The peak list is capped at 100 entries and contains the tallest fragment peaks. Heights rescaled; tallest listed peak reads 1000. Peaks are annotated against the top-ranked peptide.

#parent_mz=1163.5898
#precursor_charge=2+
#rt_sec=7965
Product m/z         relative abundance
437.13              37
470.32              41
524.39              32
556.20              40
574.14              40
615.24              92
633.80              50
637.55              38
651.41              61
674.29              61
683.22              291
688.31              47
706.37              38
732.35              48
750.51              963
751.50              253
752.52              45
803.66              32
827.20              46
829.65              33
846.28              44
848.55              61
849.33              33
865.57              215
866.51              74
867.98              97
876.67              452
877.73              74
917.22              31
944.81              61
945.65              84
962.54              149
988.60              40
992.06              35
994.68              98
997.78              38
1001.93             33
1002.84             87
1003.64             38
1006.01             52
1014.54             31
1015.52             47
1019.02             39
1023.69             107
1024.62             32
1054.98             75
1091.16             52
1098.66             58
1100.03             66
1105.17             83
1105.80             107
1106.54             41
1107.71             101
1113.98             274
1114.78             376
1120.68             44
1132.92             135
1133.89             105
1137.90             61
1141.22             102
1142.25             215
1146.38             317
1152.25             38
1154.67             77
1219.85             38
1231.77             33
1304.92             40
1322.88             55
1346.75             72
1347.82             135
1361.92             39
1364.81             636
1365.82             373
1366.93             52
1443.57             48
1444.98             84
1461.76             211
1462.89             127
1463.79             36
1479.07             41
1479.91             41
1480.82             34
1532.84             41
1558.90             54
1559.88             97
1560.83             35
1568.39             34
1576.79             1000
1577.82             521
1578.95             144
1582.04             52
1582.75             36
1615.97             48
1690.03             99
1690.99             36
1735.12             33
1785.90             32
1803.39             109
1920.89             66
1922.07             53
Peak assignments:
524.39,y4
637.55,y5 +I
750.51,y6 +I
865.57,y7 +D
994.68,y8 +E
1107.71,y9 +L
1364.81,y11 +TR
683.22,y11 2+
1479.91,y12 +D
876.67,y15 2+ +GTN
962.54,b10
1461.76,b14
1576.79,b15 +D
1690.03,b16 +I
945.65,b18 2+ +IS
1023.69,b19 2+ +R
1105.17,b20 2+ +Y
1346.75,y11-H2O
1347.82,y11-NH3
1558.90,b15-H2O
1559.88,b15-NH3
1785.90,b17-NH3
1154.67,precursor-H2O 2+
751.50,y6 iso1
866.51,y7 iso1
1365.82,y11 iso1
1462.89,b14 iso1
1480.82,y12 iso1
1560.83,b15-NH3 iso1
1577.82,b15 iso1
1690.99,b16 iso1
Peptide: FAAVGEGTNDTRLEDIISRYV
Match probability: 99%
PTMs: none
Share of listed intensity explained: 58%
Source protein: Stress response protein SCP2 (yceC, P81100)
Order not shown by the fragments: F1-E6, G7-N9, T11-R12

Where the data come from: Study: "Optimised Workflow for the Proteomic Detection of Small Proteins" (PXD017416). Organism of origin: Bacillus subtilis subsp. subtilis str. 168. Conditions of this sample: strain: 168 trp+; material: cells; extract: Lys-C digest; method: LTQ Orbitrap Elite, CID. Fragmentation was carried out by CID. Fragment masses are of low resolution, good to about 0.5 m/z.